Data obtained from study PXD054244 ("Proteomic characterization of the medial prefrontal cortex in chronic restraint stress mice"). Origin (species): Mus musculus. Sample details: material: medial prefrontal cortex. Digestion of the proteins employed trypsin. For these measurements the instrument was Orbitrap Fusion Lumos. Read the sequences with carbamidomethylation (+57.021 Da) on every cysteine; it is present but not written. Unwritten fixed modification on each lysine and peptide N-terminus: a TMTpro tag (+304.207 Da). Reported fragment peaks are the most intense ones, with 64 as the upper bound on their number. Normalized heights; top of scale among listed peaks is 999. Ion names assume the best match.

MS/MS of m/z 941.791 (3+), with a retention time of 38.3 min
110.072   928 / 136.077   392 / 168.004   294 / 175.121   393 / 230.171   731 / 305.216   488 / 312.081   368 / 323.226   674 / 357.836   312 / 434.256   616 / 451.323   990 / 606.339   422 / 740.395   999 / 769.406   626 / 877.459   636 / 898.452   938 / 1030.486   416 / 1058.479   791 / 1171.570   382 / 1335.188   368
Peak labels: 451.323 = y(1); 740.395 = y(3); 877.459 = y(4); 434.256 = b(1); 606.339 = b(3); 769.406 = b(4); 898.452 = b(5); 1058.479 = b(6); 1171.570 = b(7); 1030.486 = a(6); 110.072 = imm(H); 136.077 = imm(Y); 305.216 = intact tag
Proposed sequence: EATYECLCPGGFSGLHCEK (0.99)
Modifications: only the fixed ones
Chemical formula: C109[13C]14H189N27[15N]4O38S3
Matched intensity: 73%
From protein: Agrin (Agrn, A2ASQ1)
Protein positions: 1722-1740
Taxon: Mus musculus
Observed mass: 2822.351 Da
Residues the ladder does not order: A2-T3, C8-L15, C17-E18